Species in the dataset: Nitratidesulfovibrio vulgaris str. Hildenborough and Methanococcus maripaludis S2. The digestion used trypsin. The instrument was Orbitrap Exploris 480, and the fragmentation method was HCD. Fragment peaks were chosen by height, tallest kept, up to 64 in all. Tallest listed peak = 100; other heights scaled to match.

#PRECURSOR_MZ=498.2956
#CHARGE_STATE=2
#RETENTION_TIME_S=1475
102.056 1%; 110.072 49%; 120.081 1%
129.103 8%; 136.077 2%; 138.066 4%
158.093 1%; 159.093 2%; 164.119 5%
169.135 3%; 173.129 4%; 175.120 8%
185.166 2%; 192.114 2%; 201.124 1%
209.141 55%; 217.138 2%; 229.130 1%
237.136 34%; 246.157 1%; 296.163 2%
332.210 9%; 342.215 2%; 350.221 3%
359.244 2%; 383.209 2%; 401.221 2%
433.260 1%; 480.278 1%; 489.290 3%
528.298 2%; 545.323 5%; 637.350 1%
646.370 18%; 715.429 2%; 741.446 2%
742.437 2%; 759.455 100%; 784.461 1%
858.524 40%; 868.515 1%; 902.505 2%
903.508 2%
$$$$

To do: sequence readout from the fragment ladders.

With a charge of 2+, the precursor at m/z 498.2956 amounts to 994.577 Da as a neutral molecule.

y-ion ladder, read starting at the C-terminus, from H2O plus a proton (19.018):
y1 175.120: +156.102 = R
y2 246.157: +71.037 = A
y3 359.244: +113.087 = L/I
y4 545.323: +186.079 = W
y5 646.370: +101.047 = T
y6 759.455: +113.085 = L/I
y7 858.524: +99.069 = V
Between the last y ion and the whole peptide (MH+): 137.06 = H

b series, reading in from the N-terminus, initial value a proton (1.007):
b2 237.136: +236.129 = a gap that could be H + V
b3 350.221: +113.085 = L/I
b5 637.350: +287.129 = a gap that could be M + R, or T + W
What is left from the last b ion to MH+ less water: 340.22 = a gap, not read here

Result: HVLTWLAR, 994.571 Da (calculated). The mass differences alone cannot distinguish L from I.

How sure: 99%
Ions assigned: 110.072 is H immonium, 158.093 is y1-NH3, 159.093 is W immonium, 175.120 is y1, 209.141 is a2, 229.130 is y2-NH3, 237.136 is b2, 246.157 is y2, 332.210 is b3-H2O, 342.215 is y3-NH3, 350.221 is b3, 359.244 is y3, 383.209 is internal LTW-H2O, 401.221 is internal LTW, 433.260 is b4-H2O, 489.290 is prec-H2O++, 528.298 is y4-NH3, 545.323 is y4, 637.350 is b5, 646.370 is y5, 741.446 is y6-H2O, 759.455 is y6, 858.524 is y7